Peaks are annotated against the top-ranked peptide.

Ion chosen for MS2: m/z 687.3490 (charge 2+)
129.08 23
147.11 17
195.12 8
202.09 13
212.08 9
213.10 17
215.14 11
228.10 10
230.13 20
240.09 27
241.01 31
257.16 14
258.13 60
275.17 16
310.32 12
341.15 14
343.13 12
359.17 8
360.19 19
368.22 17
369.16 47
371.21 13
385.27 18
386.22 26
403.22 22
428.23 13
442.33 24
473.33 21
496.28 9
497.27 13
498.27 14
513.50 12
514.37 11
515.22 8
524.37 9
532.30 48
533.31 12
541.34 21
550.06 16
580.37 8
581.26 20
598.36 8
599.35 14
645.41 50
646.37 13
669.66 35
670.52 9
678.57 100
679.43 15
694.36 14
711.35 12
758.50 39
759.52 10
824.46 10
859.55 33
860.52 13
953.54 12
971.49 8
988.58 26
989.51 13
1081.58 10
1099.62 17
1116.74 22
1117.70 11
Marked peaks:
mz,ion
147.11,y1
230.13,a2
240.09,b2-H2O
257.16,y2-H2O
258.13,b2
275.17,y2
368.22,b3-H2O
369.16,b3-NH3
385.27,y3-H2O
386.22,b3
403.22,y3
497.27,b4-H2O
498.27,b4-NH3
515.22,b4
532.30,y4
533.31,y4 isotope
598.36,b5-H2O
599.35,b5-NH3
645.41,y5
646.37,y5 isotope
678.57,p-H2O++
711.35,b6-H2O
758.50,y6
759.52,y6 isotope
824.46,b7-H2O
859.55,y7
860.52,y7 isotope
953.54,b8-H2O
971.49,b8
988.58,y8
989.51,y8 isotope
1081.58,b9-H2O
1099.62,b9
1116.74,y9
1117.70,y9 isotope
Rank 1: QEQETLLEQQK [99%]
Mods: none | Calculated mass: 1372.6834 Da | Error: +0.0 ppm | Matched intensity: 65% | Protein: Chromosome partition protein Smc (smc, B8I7R8) | Taxon: Ruminiclostridium cellulolyticum | Residues whose order the peaks leave open: Q1-E2

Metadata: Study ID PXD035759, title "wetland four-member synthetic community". The enzyme used for digestion was trypsin. Mass spectrometer: LTQ Orbitrap Elite. Fragmentation method: HCD. Expect fragment mass errors of up to 0.5 m/z.